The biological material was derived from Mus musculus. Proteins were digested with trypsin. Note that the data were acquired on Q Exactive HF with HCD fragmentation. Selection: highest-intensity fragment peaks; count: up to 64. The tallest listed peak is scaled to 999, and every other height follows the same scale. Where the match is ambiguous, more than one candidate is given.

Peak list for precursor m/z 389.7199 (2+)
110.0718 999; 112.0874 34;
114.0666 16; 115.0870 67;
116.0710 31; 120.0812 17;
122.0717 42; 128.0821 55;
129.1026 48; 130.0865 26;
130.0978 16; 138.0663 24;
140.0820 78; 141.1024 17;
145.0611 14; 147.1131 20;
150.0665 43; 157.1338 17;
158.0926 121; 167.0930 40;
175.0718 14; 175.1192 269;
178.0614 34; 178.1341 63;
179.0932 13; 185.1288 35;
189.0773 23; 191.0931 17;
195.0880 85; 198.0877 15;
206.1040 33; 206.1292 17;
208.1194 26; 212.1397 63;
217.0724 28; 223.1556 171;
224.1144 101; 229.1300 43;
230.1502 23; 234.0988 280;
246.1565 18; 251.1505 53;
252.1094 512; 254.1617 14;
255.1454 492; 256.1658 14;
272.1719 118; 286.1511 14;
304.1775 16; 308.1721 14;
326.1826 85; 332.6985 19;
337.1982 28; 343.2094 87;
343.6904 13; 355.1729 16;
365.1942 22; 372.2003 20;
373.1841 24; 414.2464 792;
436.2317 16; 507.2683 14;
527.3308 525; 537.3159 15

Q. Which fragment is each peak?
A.
* 175.12 = y1
* 272.17 = y2
* 343.21 = y3
* 414.25 = y4
* 527.33 = y5
* 332.70 = y6 2+
* 252.11 = b3
* 365.19 = b4
* 436.23 = b5
* 507.27 = b6
* 158.09 = y1-NH3
* 254.16 = y2-H2O
* 255.15 = y2-NH3
* 326.18 = y3-NH3
* 234.10 = b3-H2O
* 224.11 = a3
* 337.20 = a4
* 157.13 = internal IA-CO
* 167.09 = internal GH-CO
* 185.13 = internal IA
* 195.09 = internal GH
* 223.16 = internal HI-CO
* 251.15 = internal HI
* 256.17 = internal IAA
* 308.17 = internal GHI
* 110.07 = immonium H
* 112.09 = immonium R-NH3

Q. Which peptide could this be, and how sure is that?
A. GGHIAAPR [99%]

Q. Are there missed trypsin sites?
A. None.